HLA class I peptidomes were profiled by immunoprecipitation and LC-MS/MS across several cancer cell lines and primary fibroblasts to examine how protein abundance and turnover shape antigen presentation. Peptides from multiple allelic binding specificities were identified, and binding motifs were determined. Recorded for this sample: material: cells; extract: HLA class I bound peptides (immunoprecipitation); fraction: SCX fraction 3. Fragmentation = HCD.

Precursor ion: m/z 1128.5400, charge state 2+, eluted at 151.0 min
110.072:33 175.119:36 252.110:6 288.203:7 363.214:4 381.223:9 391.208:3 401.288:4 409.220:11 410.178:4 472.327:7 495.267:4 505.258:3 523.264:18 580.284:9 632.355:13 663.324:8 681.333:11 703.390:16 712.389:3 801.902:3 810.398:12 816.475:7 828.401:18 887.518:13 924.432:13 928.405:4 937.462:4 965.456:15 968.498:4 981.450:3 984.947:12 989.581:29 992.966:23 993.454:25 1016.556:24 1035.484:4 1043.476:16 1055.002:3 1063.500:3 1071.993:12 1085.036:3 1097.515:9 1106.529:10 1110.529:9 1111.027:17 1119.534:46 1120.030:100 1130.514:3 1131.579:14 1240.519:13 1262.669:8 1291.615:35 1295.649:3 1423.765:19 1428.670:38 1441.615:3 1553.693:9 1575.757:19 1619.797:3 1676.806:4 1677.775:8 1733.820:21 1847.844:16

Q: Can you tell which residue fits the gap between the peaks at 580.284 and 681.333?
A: Difference 101.049, in line with threonine (T) (residue mass 101.048).

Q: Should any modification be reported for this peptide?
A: Yes, it has carbamidomethylation on C10 and carbamidomethylation on C16.

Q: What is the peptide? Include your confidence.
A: IGTHNGTFHC(+57.02)DEALAC(+57.02)ALLR - 0.99

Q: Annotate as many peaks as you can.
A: 175.119 y1; 288.203 y2; 401.288 y3; 472.327 y4; 632.355 y5; 703.390 y6; 816.475 y7; 887.518 y8; 1016.556 y9; 1131.579 y10; 1291.615 y11; 1428.670 y12; 1575.757 y13; 1676.806 y14; 1733.820 y15; 1847.844 y16; 924.432 y16^2; 992.966 y17^2; 1043.476 y18^2; 1071.993 y19^2; 409.220 b4; 523.264 b5; 580.284 b6; 681.333 b7; 828.401 b8; 965.456 b9; 1240.519 b11; 1553.693 b14; 928.405 b17^2; 984.947 b18^2; 1063.500 y19-NH3^2; 391.208 b4-H2O; 505.258 b5-H2O; 663.324 b7-H2O; 810.398 b8-H2O; 381.223 a4; 495.267 a5; 937.462 a9; 1119.534 prec-H2O^2; 1120.030 prec-NH3^2; 252.110 int HN; 410.178 int GTHN; 110.072 imm H